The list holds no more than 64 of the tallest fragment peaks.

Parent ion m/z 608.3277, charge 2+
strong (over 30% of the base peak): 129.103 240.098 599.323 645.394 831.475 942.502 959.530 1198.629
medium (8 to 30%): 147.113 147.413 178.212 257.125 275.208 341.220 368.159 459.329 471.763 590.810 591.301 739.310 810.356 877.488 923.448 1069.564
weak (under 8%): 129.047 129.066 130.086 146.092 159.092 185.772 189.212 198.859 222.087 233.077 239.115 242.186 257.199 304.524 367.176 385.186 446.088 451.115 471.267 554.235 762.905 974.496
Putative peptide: QQQWGEALKK (confidence 99%)
Molecular formula: C54H86N16O16
Theoretical neutral mass: 1214.6408 Da
Error: +0.1 ppm
Matched intensity: 66%
Source protein: N-alpha-acetyltransferase 15, NatA auxiliary subunit-like isoform X1 (LOC113500141, A0A7E5W8V7)
Residues: 498-507
Organism: Trichoplusia ni
Precursor neutral mass: 1214.641 Da
Order not shown by the fragments: G5-E6, A7-L8
Peaks accounted for:
129.103 → y1-18
130.086 → y1-17
147.113 → y1
159.092 → W immonium
239.115 → b2-18
240.098 → b2-17
242.186 → LK internal
257.125 → b2
257.199 → y2-18
275.208 → y2
367.176 → b3-18
368.159 → b3-17
385.186 → b3
459.329 → y4
471.267 → y8-18^2+
554.235 → b4-17
599.323 → parent-18^2+
645.394 → y6
739.310 → b6-18
810.356 → b7-18
831.475 → y7
923.448 → b8-18
942.502 → y8-17
959.530 → y8

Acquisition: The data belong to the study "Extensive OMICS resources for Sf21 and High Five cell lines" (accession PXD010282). The study's record names Spodoptera frugiperda and Trichoplusia ni. Digest: trypsin. The software merged each recognised isotope cluster into one peak at charge 1.